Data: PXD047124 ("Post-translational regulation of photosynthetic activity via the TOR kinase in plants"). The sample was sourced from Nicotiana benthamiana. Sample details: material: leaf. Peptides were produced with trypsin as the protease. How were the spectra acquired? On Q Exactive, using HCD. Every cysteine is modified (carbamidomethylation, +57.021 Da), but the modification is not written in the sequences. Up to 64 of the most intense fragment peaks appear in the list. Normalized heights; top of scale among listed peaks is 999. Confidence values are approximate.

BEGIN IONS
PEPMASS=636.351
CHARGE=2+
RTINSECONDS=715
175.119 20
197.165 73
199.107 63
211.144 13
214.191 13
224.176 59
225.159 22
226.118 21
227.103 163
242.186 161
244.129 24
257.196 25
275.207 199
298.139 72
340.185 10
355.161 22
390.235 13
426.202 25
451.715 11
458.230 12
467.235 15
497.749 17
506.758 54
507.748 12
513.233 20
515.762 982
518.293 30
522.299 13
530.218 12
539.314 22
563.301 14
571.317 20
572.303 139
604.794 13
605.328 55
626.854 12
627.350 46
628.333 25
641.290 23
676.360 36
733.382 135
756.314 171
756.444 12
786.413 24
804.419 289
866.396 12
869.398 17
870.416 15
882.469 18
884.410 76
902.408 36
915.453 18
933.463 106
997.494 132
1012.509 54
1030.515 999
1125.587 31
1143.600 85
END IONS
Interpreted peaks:
y2	275.207
y3	390.235
y5	518.293
y6	605.328
y7	676.360
y8	733.382
y9	804.419
y10	933.463
y10++	467.235
b2	211.144
b5	539.314
b10	882.469
b11	997.494
b12	1125.587
b12++	563.301
y2-H2O	257.196
y9-H2O	786.413
y10-H2O	915.453
y10-H2O++	458.230
precursor-H2O++	627.350
Candidate: LPKEAGASGADKK - 0.99
Modified residues: none; Molecular formula: C54H94N16O19; Calculated mass: 1270.6881 Da; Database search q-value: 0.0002; Neutral mass: 1270.687 Da; Order taken from the database: L1-P2, G9-A10